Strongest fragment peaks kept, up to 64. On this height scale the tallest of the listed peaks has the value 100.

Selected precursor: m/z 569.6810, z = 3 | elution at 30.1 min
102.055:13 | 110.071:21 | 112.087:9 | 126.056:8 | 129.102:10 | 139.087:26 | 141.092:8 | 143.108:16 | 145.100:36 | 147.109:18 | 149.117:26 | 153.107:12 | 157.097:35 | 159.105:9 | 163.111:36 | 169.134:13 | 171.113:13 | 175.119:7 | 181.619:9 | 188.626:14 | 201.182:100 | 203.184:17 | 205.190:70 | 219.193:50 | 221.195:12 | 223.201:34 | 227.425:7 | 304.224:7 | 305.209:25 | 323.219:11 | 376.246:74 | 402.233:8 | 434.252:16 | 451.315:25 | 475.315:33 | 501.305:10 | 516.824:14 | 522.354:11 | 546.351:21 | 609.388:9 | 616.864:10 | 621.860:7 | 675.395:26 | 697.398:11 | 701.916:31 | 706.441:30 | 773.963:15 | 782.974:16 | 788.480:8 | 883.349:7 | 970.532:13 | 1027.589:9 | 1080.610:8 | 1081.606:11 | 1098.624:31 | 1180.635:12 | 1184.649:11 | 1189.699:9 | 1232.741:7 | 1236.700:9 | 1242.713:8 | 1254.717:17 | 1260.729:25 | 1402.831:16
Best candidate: [+304.2054]-AVAELGRPSAK[+304.2054]
Estimated probability: 0.99
PTMs: an iTRAQ 8-plex tag on the N-terminus and an iTRAQ 8-plex tag on K11
Precursor mass error: -5.2 ppm
Bond coverage: 9 of 10
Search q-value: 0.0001
Measured neutral mass: 1706.021 Da
Fragment assignments:
ion	m/z
imm. E	102.055
imm. R-NH3	112.087
cleaved tag	305.209
b1	376.246
y1	451.315
b2	475.315
b7(2+)	501.305
y7(2+)	516.824
y2	522.354
b3	546.351
y3	609.388
y9(2+)	616.864
b4	675.395
y4	706.441
b5	788.480
y9	1232.741

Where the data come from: The biological material was derived from Capra hircus. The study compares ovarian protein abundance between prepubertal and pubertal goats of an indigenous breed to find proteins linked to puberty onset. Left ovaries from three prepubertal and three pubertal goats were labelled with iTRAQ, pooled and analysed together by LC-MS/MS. Experimental condition: strain: Anhui white goat; material: ovary; itraq mix: prepubertal and pubertal ovaries. Proteins were subjected to digestion with trypsin. For these measurements the instrument was Q Exactive HF.